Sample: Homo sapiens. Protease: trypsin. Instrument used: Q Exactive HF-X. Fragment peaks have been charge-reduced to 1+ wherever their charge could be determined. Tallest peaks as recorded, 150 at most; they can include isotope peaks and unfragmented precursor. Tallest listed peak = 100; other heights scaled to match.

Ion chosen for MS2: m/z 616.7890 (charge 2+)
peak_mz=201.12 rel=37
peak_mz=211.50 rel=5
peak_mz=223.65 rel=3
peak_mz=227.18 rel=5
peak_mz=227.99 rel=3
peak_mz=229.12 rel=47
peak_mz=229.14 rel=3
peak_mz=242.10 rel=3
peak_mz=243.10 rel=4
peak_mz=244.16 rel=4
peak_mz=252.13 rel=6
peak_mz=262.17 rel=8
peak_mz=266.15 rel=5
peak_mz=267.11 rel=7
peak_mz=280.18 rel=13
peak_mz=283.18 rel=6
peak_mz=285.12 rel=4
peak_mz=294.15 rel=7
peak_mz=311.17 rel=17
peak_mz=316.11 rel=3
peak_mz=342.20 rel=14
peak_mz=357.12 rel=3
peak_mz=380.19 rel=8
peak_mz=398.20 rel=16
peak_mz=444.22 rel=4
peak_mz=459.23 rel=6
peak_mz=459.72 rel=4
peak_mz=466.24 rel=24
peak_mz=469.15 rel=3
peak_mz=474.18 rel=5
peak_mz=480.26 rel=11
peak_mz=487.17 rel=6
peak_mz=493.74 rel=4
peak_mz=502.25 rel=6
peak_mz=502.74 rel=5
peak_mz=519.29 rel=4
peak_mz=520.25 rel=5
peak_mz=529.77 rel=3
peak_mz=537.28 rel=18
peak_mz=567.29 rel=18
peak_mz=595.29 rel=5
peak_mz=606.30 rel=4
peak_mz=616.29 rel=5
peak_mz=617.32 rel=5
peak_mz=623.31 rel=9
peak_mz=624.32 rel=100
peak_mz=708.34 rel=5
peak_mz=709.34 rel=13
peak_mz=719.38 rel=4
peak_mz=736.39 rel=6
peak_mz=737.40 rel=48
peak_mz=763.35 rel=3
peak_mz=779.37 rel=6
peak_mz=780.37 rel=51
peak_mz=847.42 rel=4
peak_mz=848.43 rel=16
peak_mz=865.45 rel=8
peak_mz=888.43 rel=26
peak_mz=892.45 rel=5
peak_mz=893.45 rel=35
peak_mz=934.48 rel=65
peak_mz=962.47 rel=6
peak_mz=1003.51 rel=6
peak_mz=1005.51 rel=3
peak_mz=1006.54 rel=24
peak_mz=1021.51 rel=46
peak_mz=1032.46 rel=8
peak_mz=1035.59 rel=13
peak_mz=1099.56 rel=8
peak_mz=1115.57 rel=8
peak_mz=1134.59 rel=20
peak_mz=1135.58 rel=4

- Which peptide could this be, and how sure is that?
  LSS(ph)QISAGEEK(+4)
ID confidence: confident, 98%

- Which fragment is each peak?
  201.12 b2, 262.17 y2-18, 280.18 y2, 316.11 GEE internal, 398.20 b4-98, 466.24 y4, 520.25 y5-17, 537.28 y5, 606.30 y6-18, 624.32 y6, 719.38 y7-18, 737.40 y7, 848.43 y8-17, 865.45 y8, 934.48 y9-98, 1021.51 y10-98, 1032.46 y9

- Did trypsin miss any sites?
  Missed sites: 0.

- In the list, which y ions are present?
  y2, y4, y5, y6, y7, y8 and y9.

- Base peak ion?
  Assignment for m/z 624.32: y6, i.e. the last 6 residues (SAGEEK), charge 1+.

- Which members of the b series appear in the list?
  b2.